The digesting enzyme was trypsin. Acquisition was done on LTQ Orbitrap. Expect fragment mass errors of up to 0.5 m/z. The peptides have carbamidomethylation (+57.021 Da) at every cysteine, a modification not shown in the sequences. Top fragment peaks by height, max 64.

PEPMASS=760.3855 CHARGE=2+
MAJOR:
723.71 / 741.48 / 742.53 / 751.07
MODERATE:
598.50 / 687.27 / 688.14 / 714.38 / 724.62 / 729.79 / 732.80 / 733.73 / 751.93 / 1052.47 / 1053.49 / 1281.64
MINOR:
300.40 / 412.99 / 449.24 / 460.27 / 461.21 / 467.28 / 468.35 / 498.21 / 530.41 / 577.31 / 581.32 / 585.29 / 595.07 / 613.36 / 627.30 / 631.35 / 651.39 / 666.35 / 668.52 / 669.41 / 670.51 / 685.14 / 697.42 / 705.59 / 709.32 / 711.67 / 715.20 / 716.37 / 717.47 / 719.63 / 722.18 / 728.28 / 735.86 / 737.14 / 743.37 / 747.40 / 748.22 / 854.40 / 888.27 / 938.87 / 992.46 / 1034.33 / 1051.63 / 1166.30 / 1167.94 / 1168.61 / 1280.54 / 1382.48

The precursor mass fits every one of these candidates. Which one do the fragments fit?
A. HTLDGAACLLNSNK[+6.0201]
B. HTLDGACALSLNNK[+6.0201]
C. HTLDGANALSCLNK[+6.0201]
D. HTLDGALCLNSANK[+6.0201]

The answer is HTLDGAACLLNSNK[+6.0201], option A. b and y ions with a match: 13 for A, 8 for B, 8 for C and 7 for D.

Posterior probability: 99%
Fragment matches: b4-H2O (449.24) | b4 (467.28) | b6-H2O (577.31) | y5 (581.32) | b7 (666.35) | prec-H2O 2+ (751.07) | y7 (854.40) | b10 (1052.47) | y10 (1053.49) | y11 (1168.61) | y12 (1281.64)